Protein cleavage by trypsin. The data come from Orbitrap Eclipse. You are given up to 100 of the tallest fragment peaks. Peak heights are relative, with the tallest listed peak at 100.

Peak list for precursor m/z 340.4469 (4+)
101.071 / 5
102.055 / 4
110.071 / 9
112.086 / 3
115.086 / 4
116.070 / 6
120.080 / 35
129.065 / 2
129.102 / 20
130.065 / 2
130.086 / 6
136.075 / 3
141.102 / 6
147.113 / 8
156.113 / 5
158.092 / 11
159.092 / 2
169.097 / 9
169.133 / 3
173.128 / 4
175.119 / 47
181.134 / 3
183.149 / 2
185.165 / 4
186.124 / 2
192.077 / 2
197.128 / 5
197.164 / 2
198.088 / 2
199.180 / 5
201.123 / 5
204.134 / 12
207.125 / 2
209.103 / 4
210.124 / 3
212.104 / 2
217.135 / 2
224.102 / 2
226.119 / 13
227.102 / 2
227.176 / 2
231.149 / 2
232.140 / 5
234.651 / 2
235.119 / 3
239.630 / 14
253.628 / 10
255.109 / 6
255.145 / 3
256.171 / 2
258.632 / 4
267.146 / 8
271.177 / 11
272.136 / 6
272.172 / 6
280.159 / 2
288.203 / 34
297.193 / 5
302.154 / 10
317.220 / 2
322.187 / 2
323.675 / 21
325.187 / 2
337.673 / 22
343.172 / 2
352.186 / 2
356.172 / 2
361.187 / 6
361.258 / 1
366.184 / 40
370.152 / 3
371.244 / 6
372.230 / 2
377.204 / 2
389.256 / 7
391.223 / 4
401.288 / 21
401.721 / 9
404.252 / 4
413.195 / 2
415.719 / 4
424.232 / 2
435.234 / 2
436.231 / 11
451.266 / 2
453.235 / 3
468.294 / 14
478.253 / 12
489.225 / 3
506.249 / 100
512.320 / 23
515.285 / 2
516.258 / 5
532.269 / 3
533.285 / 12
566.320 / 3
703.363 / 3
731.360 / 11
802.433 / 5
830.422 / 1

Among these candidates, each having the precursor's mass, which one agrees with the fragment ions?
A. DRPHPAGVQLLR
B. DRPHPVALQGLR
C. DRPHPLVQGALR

Best fit: A
For the b and y ions, the match counts are 12 for A, 6 for B and 6 for C.

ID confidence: confident, 99%
What each peak is: 175.119 is y1, 288.203 is y2, 401.288 is y3, 272.136 is b2, 506.249 is b4, 253.628 is b4++, 302.154 is b5++, 337.673 is b6++, 731.360 is b7, 366.184 is b7++, 830.422 is b8, 415.719 is b8++, 158.092 is y1-NH3, 271.177 is y2-NH3, 512.320 is y4-NH3, 255.109 is b2-NH3, 489.225 is b4-NH3, 478.253 is a4, 703.363 is a7, 802.433 is a8, 129.065 is AG internal, 141.102 is PA-CO internal, 169.097 is PA internal, 199.180 is LL-CO internal, 207.125 is PH-CO internal, 226.119 is PAG internal, 227.176 is LL internal, 235.119 is PH internal, 325.187 is PAGV internal, 391.223 is RPH internal, 101.071 is immonium Q, 110.071 is immonium H, 112.086 is immonium R-NH3